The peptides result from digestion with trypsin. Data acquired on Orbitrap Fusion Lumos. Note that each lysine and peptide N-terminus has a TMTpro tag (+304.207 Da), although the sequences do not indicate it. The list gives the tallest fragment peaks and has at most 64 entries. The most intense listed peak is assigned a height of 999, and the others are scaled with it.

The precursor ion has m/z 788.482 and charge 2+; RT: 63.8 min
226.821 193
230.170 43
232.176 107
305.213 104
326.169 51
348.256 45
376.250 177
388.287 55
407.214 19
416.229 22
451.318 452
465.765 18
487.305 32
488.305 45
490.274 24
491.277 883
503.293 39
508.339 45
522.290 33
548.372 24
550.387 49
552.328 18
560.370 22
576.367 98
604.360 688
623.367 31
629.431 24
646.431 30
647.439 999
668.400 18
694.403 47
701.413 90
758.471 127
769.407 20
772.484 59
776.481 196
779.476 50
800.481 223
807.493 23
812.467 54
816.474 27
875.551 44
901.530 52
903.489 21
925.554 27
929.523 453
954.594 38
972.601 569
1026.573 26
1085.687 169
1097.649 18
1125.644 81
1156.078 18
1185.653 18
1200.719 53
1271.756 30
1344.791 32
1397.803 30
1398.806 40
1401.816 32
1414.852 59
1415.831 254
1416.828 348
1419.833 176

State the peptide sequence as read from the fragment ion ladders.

For precursor m/z 788.482 and charge 2+: neutral mass 1574.949 Da.

y ions in order from the C-terminus, measured from water plus a proton (19.018):
y1 451.318: +432.300 = K(+304.21)
y2 550.387: +99.069 = V
y3 647.439: +97.052 = P
y4 776.481: +129.042 = E
y5 875.551: +99.070 = V
y6 972.601: +97.050 = P
y7 1085.687: +113.086 = L/I
y8 1200.719: +115.032 = D
Beyond the last y ion, up to the whole peptide (MH+): 375.24 = A with the terminal +304.21

b ladder, starting at 1.007 for a proton, read from the N-terminus:
b1 376.250: +375.243 = A with the terminal +304.21
b2 491.277: +115.027 = D
b3 604.360: +113.083 = L/I
b4 701.413: +97.053 = P
b5 800.481: +99.068 = V
b6 929.523: +129.042 = E
b7 1026.573: +97.050 = P
b8 1125.644: +99.071 = V
From the end of the b ladder to the whole peptide (MH+, less water): 432.30 = K(+304.21)

The peptide ADLPVEPVK is the match, with a theoretical mass of 1574.953 Da. Caveat: nothing in these steps tells L from I.

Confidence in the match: secure, 99%
Fragment ions:
- 647.439: y3
- 491.277: b2
- 604.360: b3
- 972.601: y6
- 929.523: b6
- 451.318: y1
- 800.481: b5
- 776.481: y4
- 376.250: b1
- 1085.687: y7
- 758.471: y4-18
- 305.213: tag ion
- 576.367: a3
- 701.413: b4
- 1125.644: b8
- 772.484: a5
- 1200.719: y8
- 901.530: a6
- 326.169: DLP internal
- 779.476: p-18(2+)
- 550.387: y2
- 348.256: a1
- 875.551: y5
- 954.594: y6-18
- 522.290: PVEPV internal
- 1026.573: b7
- 629.431: y3-18
- 1097.649: a8